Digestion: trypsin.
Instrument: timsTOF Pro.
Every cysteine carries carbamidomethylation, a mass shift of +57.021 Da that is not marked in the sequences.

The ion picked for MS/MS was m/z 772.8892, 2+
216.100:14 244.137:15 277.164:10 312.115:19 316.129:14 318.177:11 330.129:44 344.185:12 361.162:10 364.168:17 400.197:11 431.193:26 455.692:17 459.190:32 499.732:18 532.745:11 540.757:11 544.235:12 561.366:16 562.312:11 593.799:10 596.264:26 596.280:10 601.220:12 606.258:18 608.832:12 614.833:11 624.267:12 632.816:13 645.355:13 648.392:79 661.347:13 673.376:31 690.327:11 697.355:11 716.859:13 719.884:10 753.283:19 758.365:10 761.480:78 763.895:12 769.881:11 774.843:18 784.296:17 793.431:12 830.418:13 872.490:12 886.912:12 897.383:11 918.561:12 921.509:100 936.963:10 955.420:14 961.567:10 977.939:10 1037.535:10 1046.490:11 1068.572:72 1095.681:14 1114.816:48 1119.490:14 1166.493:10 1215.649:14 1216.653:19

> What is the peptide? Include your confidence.
EAEFFCISSLITK 0.99

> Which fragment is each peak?
| m/z | ion |
|---|---|
| 921.51 | y8+ |
| 648.39 | y6+ |
| 761.48 | y7+ |
| 1068.57 | y9+ |
| 330.13 | b3+ |
| 459.19 | b4-H2O+ |
| 312.12 | b3-H2O+ |
| 1216.65 | y10+ M+1 |
| 606.26 | b5-H2O+ |
| 784.30 | b6+ |
| 561.37 | y5+ |
| 1215.65 | y10+ |
| 624.27 | b5+ |
| 763.90 | precursor-H2O++ |
| 897.38 | b7+ |

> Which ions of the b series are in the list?
b3, b5, b6 and b7.

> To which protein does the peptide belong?
BTB domain-containing protein (EDS130_LOCUS26894, A0A814SVL6, Adineta ricciae), residues 136 to 148 (not unique: other genes encoding it, 3).

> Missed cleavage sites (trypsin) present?
No, none.

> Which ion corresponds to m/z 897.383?
The peak at m/z 897.383 belongs to b7+, i.e. the first 7 residues (EAEFFCI), charge 1+.